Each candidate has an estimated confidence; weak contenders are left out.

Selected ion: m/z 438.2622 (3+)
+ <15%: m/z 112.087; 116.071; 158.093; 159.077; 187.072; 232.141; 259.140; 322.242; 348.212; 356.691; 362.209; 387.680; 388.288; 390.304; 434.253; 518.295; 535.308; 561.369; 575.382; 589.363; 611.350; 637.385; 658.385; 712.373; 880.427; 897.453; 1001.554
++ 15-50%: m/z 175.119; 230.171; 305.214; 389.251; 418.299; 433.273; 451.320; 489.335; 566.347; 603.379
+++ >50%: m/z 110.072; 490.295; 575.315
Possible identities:
* (+304.21)-QGVSADK(+304.21)	99%
PTMs: a TMTpro tag on the N-terminus and a TMTpro tag on K7 | Error: +0.3 ppm | Backbone bonds with an ion: 6 of 6
Labelled peaks: 490.295 (b2), 451.320 (y1), 305.214 (cleaved tag), 433.273 (b1), 566.347 (y2), 589.363 (b3), 561.369 (a3), 658.385 (b4-H2O), 637.385 (y3)
Further peaks fit a co-eluting peptide: (+304.21)-LANHGELTR (3+), giving 175.119 (y1), 389.251 (y3), 489.335 (b2), 518.295 (y4), 575.315 (y5), 603.379 (b3), 712.373 (y6), 897.453 (y8)

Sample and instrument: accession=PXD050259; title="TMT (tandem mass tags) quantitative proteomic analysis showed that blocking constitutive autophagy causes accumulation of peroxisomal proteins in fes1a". The sample material stems from Arabidopsis thaliana. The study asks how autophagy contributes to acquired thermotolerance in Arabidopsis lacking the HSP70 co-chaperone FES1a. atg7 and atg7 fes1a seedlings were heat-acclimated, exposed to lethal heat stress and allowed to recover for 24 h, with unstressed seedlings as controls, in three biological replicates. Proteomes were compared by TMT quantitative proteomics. Recorded for this sample: material: seedlings; medium: MS solid medium. The peptides come from proteins digested with trypsin. Note that the data were acquired on Q Exactive HF with HCD fragmentation.